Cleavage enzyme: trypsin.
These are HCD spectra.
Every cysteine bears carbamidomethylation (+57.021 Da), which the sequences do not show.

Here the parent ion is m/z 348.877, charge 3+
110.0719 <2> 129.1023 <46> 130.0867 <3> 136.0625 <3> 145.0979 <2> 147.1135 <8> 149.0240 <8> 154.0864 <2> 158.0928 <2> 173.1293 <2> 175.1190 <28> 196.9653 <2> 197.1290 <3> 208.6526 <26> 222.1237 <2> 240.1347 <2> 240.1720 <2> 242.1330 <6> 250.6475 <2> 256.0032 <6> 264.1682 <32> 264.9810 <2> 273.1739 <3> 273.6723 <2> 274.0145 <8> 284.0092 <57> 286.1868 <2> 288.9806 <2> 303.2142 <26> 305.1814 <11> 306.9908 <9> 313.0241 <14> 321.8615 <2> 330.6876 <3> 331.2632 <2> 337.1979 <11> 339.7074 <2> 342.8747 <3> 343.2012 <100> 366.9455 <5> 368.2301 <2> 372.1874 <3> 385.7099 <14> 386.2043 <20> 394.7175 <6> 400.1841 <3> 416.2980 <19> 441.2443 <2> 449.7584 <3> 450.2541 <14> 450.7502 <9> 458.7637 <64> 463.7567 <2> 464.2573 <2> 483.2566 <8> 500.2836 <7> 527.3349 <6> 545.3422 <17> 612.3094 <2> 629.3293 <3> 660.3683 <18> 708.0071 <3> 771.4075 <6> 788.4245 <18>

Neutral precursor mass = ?
By the relation M = (m/z − 1.00728) × 3, M is 1043.609 Da.

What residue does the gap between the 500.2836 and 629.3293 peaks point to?
The gap comes to 129.0457. The residue that fits is glutamate (E), residue mass 129.0426.

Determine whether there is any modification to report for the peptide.
Nope.

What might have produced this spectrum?
  KKQDELKR, 99%

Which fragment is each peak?
129.10: b2^2, 158.09: y1-17, 175.12: y1, 208.65: y3^2, 240.17: b2-17, 242.13: b4-17^2, 250.65: b4^2, 264.17: y4-18^2, 273.17: y4^2, 286.19: y2-17, 303.21: y2, 330.69: y5^2, 342.87: p-18^3, 343.20: p-17^3, 368.23: b3-17, 372.19: int KQD, 385.71: y6-18^2, 386.20: y6-17^2, 394.72: y6^2, 416.30: y3, 449.76: y7-18^2, 450.25: y7-17^2, 458.76: y7^2, 483.26: b4-17, 500.28: b4, 527.33: y4-18, 545.34: y4, 629.33: b5, 660.37: y5, 771.41: y6-17, 788.42: y6

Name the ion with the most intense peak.
m/z 343.2012 corresponds to p-17^3, i.e. the whole peptide after loss of ammonia.